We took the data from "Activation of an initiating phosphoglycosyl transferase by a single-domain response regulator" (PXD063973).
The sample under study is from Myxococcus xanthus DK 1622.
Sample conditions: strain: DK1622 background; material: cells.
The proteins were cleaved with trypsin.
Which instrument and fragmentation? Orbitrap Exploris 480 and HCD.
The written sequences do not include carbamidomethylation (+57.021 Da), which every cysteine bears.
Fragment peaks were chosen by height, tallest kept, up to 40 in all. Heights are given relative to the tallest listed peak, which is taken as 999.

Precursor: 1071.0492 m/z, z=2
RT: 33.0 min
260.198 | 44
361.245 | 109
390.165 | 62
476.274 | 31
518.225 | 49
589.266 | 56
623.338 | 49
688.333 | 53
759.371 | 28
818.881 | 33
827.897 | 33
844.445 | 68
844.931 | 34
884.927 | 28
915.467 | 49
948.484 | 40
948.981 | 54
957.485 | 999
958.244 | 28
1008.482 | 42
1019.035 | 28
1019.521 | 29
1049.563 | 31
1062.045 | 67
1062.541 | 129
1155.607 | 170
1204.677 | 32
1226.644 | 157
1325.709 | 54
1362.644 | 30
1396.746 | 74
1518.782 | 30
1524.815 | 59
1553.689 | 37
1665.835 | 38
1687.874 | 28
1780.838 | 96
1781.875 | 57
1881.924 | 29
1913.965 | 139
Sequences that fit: none found
Precursor neutral mass: 2140.084 Da